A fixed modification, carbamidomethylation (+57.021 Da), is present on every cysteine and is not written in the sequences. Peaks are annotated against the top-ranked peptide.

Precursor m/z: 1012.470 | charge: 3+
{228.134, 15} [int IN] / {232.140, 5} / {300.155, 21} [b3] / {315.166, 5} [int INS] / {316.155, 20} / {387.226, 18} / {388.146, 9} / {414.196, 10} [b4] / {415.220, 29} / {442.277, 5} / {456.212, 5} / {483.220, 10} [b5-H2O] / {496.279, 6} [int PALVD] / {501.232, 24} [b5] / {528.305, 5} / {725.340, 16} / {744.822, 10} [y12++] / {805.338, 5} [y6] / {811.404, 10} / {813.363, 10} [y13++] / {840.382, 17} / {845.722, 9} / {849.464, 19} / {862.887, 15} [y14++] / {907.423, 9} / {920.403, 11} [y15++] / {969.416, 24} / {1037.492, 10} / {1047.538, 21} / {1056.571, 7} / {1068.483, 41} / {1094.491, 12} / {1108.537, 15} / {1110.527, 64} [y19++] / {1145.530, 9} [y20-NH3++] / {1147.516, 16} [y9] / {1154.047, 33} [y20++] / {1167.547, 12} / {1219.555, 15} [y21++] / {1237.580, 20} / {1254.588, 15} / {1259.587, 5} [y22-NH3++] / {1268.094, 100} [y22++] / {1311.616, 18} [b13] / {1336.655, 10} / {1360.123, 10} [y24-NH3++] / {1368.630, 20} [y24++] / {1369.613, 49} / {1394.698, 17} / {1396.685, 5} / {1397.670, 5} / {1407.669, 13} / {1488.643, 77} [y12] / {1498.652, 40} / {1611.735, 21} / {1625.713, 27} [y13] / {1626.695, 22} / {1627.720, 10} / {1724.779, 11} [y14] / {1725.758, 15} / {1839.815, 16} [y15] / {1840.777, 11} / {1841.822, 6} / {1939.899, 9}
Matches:
- N[Deamidated]AINSPMSPALVDVHPEDTQLEENEER (0.90)
Monoisotopic mass: 3034.3826 Da | Matched intensity: 49% | From protein: Beta-parvin (PARVB, Q9HBI1) | Position in protein: 47-73 | Protein's organism: Homo sapiens | Precursor neutral mass: 3034.388 Da

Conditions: Taxon: Homo sapiens. Sample conditions: material: peripheral blood mononuclear cell nuclear extract; treatment: none (nuclear proteome); extract: nuclear extract, FASP digest; method: label-free, SAX fractionation; fraction: SAX pH 3. Proteins were subjected to digestion with trypsin. Fragment ions were generated by HCD.